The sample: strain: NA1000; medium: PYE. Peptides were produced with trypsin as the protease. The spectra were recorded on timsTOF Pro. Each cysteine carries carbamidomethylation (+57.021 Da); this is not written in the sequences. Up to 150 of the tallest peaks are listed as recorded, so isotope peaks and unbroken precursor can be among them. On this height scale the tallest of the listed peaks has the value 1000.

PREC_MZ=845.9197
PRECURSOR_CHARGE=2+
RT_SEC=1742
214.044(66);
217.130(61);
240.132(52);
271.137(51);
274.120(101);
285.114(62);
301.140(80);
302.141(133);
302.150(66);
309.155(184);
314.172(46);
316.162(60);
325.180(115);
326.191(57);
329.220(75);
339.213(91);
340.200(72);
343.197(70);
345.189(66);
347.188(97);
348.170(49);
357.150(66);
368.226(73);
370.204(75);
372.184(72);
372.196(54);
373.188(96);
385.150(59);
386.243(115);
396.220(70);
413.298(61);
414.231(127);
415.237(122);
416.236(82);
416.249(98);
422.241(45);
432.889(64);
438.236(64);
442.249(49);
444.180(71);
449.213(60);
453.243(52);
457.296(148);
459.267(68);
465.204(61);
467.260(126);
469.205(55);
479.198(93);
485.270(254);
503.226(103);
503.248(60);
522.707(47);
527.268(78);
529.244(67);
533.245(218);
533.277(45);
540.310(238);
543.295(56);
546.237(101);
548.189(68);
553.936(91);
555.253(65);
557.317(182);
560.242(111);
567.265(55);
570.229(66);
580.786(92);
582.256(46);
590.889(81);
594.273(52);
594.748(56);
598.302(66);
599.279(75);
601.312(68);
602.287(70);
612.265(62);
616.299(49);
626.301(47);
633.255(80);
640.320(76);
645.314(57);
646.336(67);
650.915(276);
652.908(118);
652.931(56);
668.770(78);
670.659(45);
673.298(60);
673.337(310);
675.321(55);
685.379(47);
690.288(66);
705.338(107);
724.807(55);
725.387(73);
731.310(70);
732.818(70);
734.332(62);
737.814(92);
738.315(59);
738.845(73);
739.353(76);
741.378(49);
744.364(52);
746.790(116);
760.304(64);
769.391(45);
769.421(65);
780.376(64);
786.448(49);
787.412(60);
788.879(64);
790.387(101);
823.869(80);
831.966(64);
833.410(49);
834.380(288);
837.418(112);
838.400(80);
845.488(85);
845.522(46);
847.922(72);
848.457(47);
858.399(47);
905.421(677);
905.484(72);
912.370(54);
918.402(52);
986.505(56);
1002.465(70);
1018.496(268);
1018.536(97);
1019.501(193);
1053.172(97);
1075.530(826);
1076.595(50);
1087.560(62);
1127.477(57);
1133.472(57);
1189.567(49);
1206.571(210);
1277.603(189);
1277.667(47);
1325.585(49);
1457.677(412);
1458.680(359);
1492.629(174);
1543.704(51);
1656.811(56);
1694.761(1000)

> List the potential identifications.
LTQAAMGIAQ(+0.98)TAGEEAK [99%]

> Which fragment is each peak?
271.137 internal-QAA; 274.120 internal-AAM; 302.150 internal-MGI; 314.172 internal-IAQ(+0.98); 325.180 b3-H2O; 343.197 b3; 347.188 y3; 372.184 internal-TQAA; 373.188 internal-AMGI; 396.220 b4-H2O; 414.231 b4; 467.260 b5-H2O; 485.270 b5; 533.245 y5; 598.302 b6-H2O; 599.279 b6-NH3; 616.299 b6; 673.337 b7; 705.338 y7; 738.845 y15++; 739.353 y15++ M+1; 769.391 b8-NH3; 780.376 y16-H2O++; 834.380 y8; 837.418 parent-NH3++; 905.421 y9; 986.505 b10; 1018.496 y10; 1019.501 y10 M+1; 1075.530 y11; 1087.560 b11; 1206.571 y12; 1277.603 y13

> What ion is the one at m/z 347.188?
m/z: 347.188 | Ion: y3 | Description: the last 3 residues (EAK), charge 1+